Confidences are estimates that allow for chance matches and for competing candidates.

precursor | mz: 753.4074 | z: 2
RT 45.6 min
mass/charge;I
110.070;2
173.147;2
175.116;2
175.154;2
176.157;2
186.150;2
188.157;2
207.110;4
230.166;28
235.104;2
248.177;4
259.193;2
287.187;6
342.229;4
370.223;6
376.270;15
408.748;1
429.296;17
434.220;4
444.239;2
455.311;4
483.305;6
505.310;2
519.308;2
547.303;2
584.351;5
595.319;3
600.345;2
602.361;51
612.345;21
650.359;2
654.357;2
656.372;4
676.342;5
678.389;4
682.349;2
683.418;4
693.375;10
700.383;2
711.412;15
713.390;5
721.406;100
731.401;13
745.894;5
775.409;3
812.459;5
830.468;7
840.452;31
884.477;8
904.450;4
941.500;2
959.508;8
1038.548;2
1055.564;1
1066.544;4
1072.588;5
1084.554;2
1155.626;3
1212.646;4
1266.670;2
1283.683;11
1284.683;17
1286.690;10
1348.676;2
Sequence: (tmt)-GM(ox)IEVEPEK(tmt)
Chance of being right: 0.99
Lower-ranked matches: n/a
Modified residues: a TMT 6/10/11-plex tag on the N-terminus, oxidation on M2 and a TMT 6/10/11-plex tag on K9 | Elemental formula: C60[13C]8H114N12[15N]2O21S | Theoretical neutral mass: 1504.8213 Da | Cleavages seen: 8 of 8 | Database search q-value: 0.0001 | Protein: Serine/threonine-protein kinase BRSK1 (Brsk1, Q5RJI5) | Residues: 264-272 | Species: Mus musculus
Peaks accounted for: y1 (376.27); y2 (505.31); y3 (602.36); y4 (731.40); y5 (830.47); y6 (959.51); y7 (1072.59); b1 (287.19); b2 (434.22); b3 (547.30); b4 (676.34); b5 (775.41); b6 (904.45); y3-H2O (584.35); y4-H2O (713.39); y5-H2O (812.46); y6-H2O (941.50); y7-NH3 (1055.56); y8-CH4SO (1155.63); b2-CH4SO (370.22); b3-CH4SO (483.31); b4-CH4SO (612.35); b5-CH4SO (711.41); b6-CH4SO (840.45); b8-CH4SO (1066.54); a1 (259.19); a3 (519.31); precursor-CH4SO++ (721.41); tag ion (230.17)

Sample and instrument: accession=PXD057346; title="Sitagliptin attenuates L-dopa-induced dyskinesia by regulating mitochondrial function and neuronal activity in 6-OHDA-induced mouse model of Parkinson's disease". Species of origin: Mus musculus. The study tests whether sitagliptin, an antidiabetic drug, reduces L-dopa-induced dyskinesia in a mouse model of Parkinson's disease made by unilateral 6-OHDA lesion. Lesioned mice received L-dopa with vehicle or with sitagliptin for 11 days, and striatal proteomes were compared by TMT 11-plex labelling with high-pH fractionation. Experimental condition: run type: fraction series; material: striatum; mixed conditions: vehicle + L-dopa and sitagliptin + L-dopa; fraction: fraction 01. Proteins were digested with trypsin. Acquired on Orbitrap Exploris 240 with HCD.